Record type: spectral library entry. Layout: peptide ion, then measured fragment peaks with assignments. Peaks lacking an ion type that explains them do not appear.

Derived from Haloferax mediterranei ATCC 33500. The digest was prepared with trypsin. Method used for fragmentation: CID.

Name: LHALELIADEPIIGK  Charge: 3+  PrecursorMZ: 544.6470
70.064 9 immonium P
86.095 100 immonium L/I
88.038 8 immonium D
102.055 7 immonium E
110.070 6 immonium H
147.113 7 y1
183.147 5 int PI-CO
185.128 11 int AL
204.132 9 y2
211.142 4 int PI
251.149 6 b2
317.215 7 y3
395.737 4 b7 2+
413.239 8 int LIAD
427.255 9 int ALEL
527.355 22 y5
564.310 8 b5
677.394 27 b6
771.414 5 y7
790.472 7 b7
842.460 21 y8
Match probability: 0.90

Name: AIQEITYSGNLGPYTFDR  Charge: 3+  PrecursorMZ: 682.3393
70.064 16 immonium P
86.096 100 immonium L/I
87.055 15 immonium N
101.071 26 immonium Q
120.080 5 immonium F
127.085 7 int GP-CO
136.075 25 immonium Y
145.062 6 int SG
155.080 9 int GP
157.132 26 a2
171.111 8 int LG
172.071 11 int GN
185.127 15 b2
258.110 18 int QE
259.101 14 int SGN
313.186 9 b3
399.696 35 y6 2+
428.205 6 y7 2+
437.216 10 y3
442.227 17 b4
537.301 5 b5-H2O
538.261 19 y4
555.310 13 b5
656.364 8 b6
701.321 6 y5
798.378 26 y6
801.418 5 b7-H2O
855.399 60 y7
968.485 5 y8
Match probability: 0.99